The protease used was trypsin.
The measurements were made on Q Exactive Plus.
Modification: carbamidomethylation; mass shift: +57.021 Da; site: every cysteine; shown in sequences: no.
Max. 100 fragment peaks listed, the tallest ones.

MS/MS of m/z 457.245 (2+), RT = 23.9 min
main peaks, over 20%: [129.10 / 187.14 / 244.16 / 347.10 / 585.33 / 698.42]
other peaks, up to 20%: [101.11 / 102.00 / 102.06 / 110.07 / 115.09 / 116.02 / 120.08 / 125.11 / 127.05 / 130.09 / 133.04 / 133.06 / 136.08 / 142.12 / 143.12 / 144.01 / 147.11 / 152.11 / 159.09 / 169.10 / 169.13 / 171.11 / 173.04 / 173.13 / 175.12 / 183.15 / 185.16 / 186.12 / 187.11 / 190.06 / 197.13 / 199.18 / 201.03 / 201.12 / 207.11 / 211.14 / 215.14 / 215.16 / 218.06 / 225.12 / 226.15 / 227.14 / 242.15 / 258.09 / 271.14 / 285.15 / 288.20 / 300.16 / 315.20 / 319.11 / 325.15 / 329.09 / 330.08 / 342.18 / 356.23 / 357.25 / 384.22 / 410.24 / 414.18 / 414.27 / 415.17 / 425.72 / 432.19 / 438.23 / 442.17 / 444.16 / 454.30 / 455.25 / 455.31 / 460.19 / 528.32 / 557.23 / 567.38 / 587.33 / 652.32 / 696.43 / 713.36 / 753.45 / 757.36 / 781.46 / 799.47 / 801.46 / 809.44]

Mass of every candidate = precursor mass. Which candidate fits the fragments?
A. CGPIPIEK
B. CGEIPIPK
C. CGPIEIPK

Answer: B

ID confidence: 99%
Marked peaks: 147.11 = y1; 244.16 = y2; 357.25 = y3; 454.30 = y4; 567.38 = y5; 696.43 = y6; 753.45 = y7; 218.06 = b2; 347.10 = b3; 460.19 = b4; 557.23 = b5; 129.10 = y1-H2O; 130.09 = y1-NH3; 226.15 = y2-H2O; 227.14 = y2-NH3; 329.09 = b3-H2O; 442.17 = b4-H2O; 652.32 = b6-H2O; 133.04 = a1; 190.06 = a2; 319.11 = a3; 101.11 = imm K; 102.06 = imm E